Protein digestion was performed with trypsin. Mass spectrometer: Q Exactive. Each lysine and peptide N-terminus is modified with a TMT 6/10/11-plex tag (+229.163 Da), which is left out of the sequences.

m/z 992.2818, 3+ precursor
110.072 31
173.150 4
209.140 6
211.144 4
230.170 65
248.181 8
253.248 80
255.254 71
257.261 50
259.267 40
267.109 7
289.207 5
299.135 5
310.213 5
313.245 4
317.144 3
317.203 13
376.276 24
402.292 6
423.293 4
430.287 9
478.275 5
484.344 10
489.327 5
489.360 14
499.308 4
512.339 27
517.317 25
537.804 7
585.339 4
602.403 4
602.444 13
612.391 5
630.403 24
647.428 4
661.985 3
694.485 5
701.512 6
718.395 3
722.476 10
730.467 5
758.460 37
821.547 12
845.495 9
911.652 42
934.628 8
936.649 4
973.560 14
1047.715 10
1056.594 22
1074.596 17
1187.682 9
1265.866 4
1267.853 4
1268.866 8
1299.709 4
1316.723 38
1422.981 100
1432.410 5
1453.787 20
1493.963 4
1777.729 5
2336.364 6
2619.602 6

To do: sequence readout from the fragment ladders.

The precursor at m/z 992.2818, charge 3+, has a neutral mass of 2973.824 Da.

We read the y series from the C-terminus, starting from water plus a proton (19.018):
y1 376.276: +357.258 = K(+229.16)
y2 489.360: +113.084 = L/I
y3 602.444: +113.084 = L/I
y4 701.512: +99.068 = V
y6 911.652: +210.140 = a gap (could be L/I + P, in either order)
y ion 1422.981: +511.329 = a gap (residues unknown)
Delta mass, final y ion to intact peptide (MH+): 1551.85 = a gap (residues unknown)

b series | from N-terminus | start H+ (1.007):
b1 317.203: +316.196 = S with the terminal +229.16
b2 430.287: +113.084 = L/I
b3 517.317: +87.030 = S
b4 630.403: +113.086 = L/I
b5 758.460: +128.057 = Q
b6 845.495: +87.035 = S
b7 973.560: +128.065 = Q
b8 1074.596: +101.036 = T
b9 1187.682: +113.086 = L/I
b10 1316.723: +129.041 = E
b11 1453.787: +137.064 = H

Between the cleavages of b 1453.787 and y 1422.981, by the precursor mass: 99.07 = V

From these steps alone: SLSLQSQTLEHV<511.329><210.140>VLLK. Leu and Ile weigh the same, so both are written L.

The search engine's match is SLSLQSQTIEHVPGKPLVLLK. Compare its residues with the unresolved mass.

PGK[TMT6plex] weighs 511.332, for the gap of 511.329.
PL weighs 210.137, for the gap of 210.140.
Whole peptide: calculated 2973.820 Da, measured 2973.824.

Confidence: near certain, 99%
Peak assignments:
  376.276 y1
  489.360 y2
  602.444 y3
  701.512 y4
  911.652 y6
  1422.981 y9
  317.203 b1
  430.287 b2
  517.317 b3
  630.403 b4
  758.460 b5
  845.495 b6
  973.560 b7
  1074.596 b8
  1187.682 b9
  1316.723 b10
  1453.787 b11
  821.547 y11-NH3 2+
  499.308 b3-H2O
  612.391 b4-H2O
  1056.594 b8-H2O
  1299.709 b10-NH3
  718.395 b11-H2O 2+
  289.207 a1
  402.292 a2
  489.327 a3
  730.467 a5
  211.144 internal PL
  267.109 internal EH
  299.135 internal SQT-H2O
  310.213 internal PLV
  317.144 internal SQT
  512.339 internal PGK
  722.476 internal PGKPL
  110.072 H immonium
  230.170 intact tag